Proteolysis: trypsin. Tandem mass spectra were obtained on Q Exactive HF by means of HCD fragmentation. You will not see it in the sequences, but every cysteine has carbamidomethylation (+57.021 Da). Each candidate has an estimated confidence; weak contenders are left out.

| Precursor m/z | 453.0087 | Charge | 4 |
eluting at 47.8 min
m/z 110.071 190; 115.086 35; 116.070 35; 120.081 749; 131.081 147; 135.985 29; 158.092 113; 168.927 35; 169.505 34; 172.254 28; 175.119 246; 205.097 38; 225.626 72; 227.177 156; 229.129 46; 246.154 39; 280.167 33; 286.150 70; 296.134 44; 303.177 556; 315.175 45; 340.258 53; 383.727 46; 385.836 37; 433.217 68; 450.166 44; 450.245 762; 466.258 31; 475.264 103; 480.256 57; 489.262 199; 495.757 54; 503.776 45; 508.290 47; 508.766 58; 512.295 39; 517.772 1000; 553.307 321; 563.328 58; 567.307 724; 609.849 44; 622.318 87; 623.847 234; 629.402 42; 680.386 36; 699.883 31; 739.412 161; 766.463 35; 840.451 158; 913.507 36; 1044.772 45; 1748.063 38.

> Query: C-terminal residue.
Arginine, written R.

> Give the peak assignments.
mz,ion
175.119,y1 +R
246.154,y2 +A
303.177,y3 +G
450.245,y4 +F
225.626,y4 2+
563.328,y5 +I
315.175,b3 +SAR
158.092,b3 2+
739.412,b7
840.451,b8 +T
489.262,b9 2+ +H
517.772,b10 2+ +G
567.307,b11 2+ +V
623.847,b12 2+ +I
680.386,b13 2+ +I
229.129,y2-NH3
286.150,y3-NH3
433.217,y4-NH3
480.256,b9-H2O 2+
508.766,b10-H2O 2+
131.081,a2
205.097,internal FG
227.177,internal II
296.134,internal THG
110.071,imm(H)
120.081,imm(F)

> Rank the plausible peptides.
#1 SARPVLDTHGVIIFGAR [99%]

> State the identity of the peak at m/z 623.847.
m/z 623.847 is b12 2+: the first 12 residues (SARPVLDTHGVI), charge 2+.

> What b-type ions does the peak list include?
b3, b7, b8, b9, b10, b11, b12 and b13.